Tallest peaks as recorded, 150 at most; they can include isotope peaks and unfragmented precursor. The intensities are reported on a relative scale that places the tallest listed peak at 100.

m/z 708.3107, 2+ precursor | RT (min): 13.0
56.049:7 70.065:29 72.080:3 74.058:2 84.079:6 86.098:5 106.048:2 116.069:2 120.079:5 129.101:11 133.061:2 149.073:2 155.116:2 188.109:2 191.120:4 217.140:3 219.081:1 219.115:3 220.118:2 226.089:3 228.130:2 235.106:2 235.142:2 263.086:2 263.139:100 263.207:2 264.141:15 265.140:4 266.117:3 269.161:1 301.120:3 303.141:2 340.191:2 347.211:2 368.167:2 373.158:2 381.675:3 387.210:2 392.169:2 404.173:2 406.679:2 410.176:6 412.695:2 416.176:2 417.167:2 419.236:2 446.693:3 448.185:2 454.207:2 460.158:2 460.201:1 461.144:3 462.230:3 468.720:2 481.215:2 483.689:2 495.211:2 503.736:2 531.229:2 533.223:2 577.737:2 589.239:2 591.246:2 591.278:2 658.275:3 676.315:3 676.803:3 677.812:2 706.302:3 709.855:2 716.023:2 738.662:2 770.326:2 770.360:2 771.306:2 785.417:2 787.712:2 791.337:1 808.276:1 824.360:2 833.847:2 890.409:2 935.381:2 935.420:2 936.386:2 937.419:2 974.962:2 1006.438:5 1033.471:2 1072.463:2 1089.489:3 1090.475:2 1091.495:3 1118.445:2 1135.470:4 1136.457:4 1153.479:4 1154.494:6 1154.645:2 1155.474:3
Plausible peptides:
  AFKDEDTQAM[+15.9949]PF, very high
Mods: oxidation on M10 | Chemical formula: C62H90N14O22S | Monoisotopic mass: 1414.6075 Da | Matched intensity: 56% | Bond coverage: 9 of 11 | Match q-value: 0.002 | Measured neutral mass: 1414.607 Da | Residues whose order the peaks leave open: A1-F2, P11-F12
Peak annotations: 70.065 imm P; 84.079 imm K-NH3; 120.079 imm F; 191.120 a2; 219.081 internal AM[+15.9949]; 219.115 b2; 263.139 y2; 264.141 y2 isotope; 347.211 b3; 404.173 b7²⁺; 410.176 y3; 416.176 internal DTQA; 448.185 internal TQAM[+15.9949]; 462.230 b4; 481.215 y4; 495.211 b9-NH3²⁺; 503.736 b9²⁺; 591.278 b5; 676.315 parent-CH4SO²⁺; 706.302 b6; 935.420 b8; 1006.438 b9; 1089.489 b10-CH4SO; 1135.470 b10-H2O; 1136.457 b10-NH3; 1153.479 b10

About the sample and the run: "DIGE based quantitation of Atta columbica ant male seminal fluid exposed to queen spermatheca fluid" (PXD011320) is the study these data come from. Proteins were digested with trypsin. Spectra from 6550 iFunnel Q-TOF LC/MS.